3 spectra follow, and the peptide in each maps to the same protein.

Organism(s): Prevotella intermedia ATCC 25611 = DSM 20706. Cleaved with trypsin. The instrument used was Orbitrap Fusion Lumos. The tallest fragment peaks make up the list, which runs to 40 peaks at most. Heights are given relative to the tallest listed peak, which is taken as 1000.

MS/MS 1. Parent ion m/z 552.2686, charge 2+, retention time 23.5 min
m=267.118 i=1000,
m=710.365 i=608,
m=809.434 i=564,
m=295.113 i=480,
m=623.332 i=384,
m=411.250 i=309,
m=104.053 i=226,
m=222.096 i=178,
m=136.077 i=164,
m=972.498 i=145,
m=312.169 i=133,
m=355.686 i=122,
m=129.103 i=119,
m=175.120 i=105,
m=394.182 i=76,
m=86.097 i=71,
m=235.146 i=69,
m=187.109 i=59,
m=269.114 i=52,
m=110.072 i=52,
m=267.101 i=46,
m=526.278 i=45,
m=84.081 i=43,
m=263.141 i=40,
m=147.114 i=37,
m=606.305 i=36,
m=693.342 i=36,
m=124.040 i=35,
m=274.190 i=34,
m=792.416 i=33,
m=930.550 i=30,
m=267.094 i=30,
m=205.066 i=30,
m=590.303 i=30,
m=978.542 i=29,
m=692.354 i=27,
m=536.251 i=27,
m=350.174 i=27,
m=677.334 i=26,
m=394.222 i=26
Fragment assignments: 175.120 is y(1)+; 274.190 is y(2)+; 411.250 is y(3)+; 526.278 is y(4)+; 623.332 is y(5)+; 312.169 is y(5)++; 710.365 is y(6)+; 355.686 is y(6)++; 809.434 is y(7)+; 972.498 is y(8)+; 295.113 is b(2)+; 394.182 is b(3)+; 394.222 is y(3)-NH3+; 606.305 is y(5)-NH3+; 692.354 is y(6)-H2O+; 693.342 is y(6)-NH3+; 267.118 is a(2)+; 187.109 is int(VS); 235.146 is int(YV-CO); 263.141 is int(YV); 350.174 is int(YVS); 104.053 is immonium M; 110.072 is immonium H; 136.077 is immonium Y
ID: MYVSPDHVR
Conf.: 99%

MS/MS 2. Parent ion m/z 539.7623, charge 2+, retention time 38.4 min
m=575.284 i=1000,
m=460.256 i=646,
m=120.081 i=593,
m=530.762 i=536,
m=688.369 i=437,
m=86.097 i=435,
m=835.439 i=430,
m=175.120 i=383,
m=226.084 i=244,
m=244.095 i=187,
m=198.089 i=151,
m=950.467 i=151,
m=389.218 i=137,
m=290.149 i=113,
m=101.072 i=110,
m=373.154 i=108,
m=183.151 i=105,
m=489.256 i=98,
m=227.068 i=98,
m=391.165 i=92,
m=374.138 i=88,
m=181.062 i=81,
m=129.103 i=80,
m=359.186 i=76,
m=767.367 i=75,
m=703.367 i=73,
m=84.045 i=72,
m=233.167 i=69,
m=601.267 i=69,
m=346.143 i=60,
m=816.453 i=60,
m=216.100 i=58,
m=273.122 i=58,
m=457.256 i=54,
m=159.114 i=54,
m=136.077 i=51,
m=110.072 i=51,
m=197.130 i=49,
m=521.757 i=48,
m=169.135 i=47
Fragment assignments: 175.120 is y(1)+; 290.149 is y(2)+; 389.218 is y(3)+; 460.256 is y(4)+; 575.284 is y(5)+; 688.369 is y(6)+; 835.439 is y(7)+; 950.467 is y(8)+; 244.095 is b(2)+; 391.165 is b(3)+; 273.122 is y(2)-NH3+; 226.084 is b(2)-H2O+; 227.068 is b(2)-NH3+; 373.154 is b(3)-H2O+; 374.138 is b(3)-NH3+; 601.267 is b(5)-H2O+; 101.072 is a(1)+; 216.100 is a(2)+; 530.762 is precursor-H2O++; 84.045 is immonium Q-NH3; 86.097 is immonium L/I; 120.081 is immonium F
ID: QDFLDAVDR
Conf.: 99%

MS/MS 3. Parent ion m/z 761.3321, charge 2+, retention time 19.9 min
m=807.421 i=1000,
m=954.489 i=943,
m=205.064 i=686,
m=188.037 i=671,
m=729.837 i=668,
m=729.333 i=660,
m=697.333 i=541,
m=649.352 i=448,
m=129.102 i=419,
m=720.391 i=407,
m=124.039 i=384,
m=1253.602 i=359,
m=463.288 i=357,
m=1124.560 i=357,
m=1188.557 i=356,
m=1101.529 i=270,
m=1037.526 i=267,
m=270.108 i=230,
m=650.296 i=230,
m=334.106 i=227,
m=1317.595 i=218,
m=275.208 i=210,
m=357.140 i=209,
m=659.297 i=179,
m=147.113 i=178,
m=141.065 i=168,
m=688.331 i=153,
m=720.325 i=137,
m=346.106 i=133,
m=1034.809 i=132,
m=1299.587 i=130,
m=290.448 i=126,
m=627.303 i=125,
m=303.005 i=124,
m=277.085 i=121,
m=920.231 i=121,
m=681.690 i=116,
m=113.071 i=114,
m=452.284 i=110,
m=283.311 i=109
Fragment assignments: 147.113 is y(1)+; 275.208 is y(2)+; 463.288 is y(4)+; 649.352 is y(6)+; 720.391 is y(7)+; 807.421 is y(8)+; 954.489 is y(9)+; 1101.529 is y(10)+; 1188.557 is y(11)+; 1317.595 is y(12)+; 659.297 is y(12)++; 205.064 is b(2)+; 334.106 is b(3)+; 129.102 is y(1)-H2O+; 1037.526 is y(10)-CH4SO+; 1124.560 is y(11)-CH4SO+; 1253.602 is y(12)-CH4SO+; 1299.587 is y(12)-H2O+; 627.303 is y(12)-CH4SO++; 650.296 is y(12)-H2O++; 141.065 is b(2)-CH4SO+; 270.108 is b(3)-CH4SO+; 357.140 is b(4)-CH4SO+; 729.333 is precursor-CH4SO++; 277.085 is int(M(ox)E); 729.837 is precursor-CH4SO++ isotope
ID: GM(ox)ESM(ox)FSAGESTKK
Conf.: 99%

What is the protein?
ATP-dependent zinc metalloprotease FtsH (ftsH, A0A2G9IGA4).

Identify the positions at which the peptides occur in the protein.
GMESMFSAGESTKK (36-49), MYVSPDHVR (77-85), QDFLDAVDR (425-433).

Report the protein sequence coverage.
32 of its 688 residues (5%).